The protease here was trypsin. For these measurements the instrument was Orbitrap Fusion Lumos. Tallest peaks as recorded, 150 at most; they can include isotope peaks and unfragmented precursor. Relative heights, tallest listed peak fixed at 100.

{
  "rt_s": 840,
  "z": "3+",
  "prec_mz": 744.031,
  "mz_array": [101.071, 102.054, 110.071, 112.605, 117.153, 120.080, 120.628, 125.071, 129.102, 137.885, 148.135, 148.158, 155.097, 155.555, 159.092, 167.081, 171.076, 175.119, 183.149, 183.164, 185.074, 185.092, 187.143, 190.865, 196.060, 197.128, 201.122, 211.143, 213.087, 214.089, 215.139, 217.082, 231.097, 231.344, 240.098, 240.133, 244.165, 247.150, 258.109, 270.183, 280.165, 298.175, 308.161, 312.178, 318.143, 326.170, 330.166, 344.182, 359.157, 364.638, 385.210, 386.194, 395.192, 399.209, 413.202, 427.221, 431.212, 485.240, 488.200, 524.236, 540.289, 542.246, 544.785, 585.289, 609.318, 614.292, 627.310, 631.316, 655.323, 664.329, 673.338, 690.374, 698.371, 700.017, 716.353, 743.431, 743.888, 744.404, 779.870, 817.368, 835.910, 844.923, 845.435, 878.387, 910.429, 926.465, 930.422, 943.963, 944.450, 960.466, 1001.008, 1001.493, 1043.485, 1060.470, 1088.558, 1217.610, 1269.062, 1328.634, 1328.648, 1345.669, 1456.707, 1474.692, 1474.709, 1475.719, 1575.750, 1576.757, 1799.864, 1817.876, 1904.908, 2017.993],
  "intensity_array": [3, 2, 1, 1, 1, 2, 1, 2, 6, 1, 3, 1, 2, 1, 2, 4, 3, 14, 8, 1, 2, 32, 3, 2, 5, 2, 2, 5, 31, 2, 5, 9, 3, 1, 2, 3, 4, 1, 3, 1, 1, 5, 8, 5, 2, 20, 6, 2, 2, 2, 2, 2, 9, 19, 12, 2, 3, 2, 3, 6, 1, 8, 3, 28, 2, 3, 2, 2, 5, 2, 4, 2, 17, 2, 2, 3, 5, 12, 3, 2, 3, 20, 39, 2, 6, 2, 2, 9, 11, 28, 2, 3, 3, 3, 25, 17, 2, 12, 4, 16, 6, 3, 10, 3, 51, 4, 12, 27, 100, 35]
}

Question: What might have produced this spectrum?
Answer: DPLSEITEQEKDFLWSHR (prob. 0.99)

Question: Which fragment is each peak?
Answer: {"1904.908": "y15", "1575.750": "y12", "845.435": "y6", "2017.993": "y16", "185.092": "a2", "213.087": "b2", "960.466": "y7", "585.289": "y4", "1817.876": "y14", "1088.558": "y8", "844.923": "y13(2+)", "326.170": "b3", "399.209": "y3", "698.371": "y5", "1217.610": "y9", "1345.669": "y10", "175.119": "y1", "1328.634": "y10-NH3", "1799.864": "y14-H2O", "413.202": "b4", "944.450": "y15-NH3(2+)", "1474.709": "y11", "943.963": "y15-H2O(2+)", "395.192": "b4-H2O", "217.082": "internal-SE", "183.149": "internal-PL-CO", "542.246": "b5", "308.161": "b3-H2O", "1456.707": "y11-H2O", "330.166": "internal-LSE", "524.236": "b5-H2O", "298.175": "a3", "211.143": "internal-PL", "215.139": "internal-IT", "655.323": "b6", "312.178": "y2", "673.338": "y10(2+)", "1576.757": "y12 M+1", "187.143": "internal-IT-CO", "431.212": "internal-SEIT", "1475.719": "y11 M+1", "779.870": "y12-NH3(2+)", "488.200": "internal-TEQE", "258.109": "internal-EQ", "231.097": "internal-TE", "101.071": "imm Q", "544.785": "y8(2+)", "835.910": "y13-H2O(2+)", "201.122": "internal-LS", "102.054": "imm E", "240.098": "internal-EQ-H2O", "664.329": "y10-H2O(2+)", "214.089": "b2 M+1", "120.080": "imm F", "197.128": "internal-IT-H2O", "359.157": "internal-TEQ", "344.182": "internal-EIT", "385.210": "a4", "159.092": "imm W", "427.221": "internal-PLSE", "110.071": "imm H"}

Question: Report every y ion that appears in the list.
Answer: y1, y2, y3, y4, y5, y6, y7, y8, y9, y10, y11, y12, y13, y14, y15 and y16.

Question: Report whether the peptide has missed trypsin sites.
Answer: Uncut after K11; total 1.

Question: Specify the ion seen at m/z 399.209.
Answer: m/z 399.209: y3, the last 3 residues (SHR), charge 1+.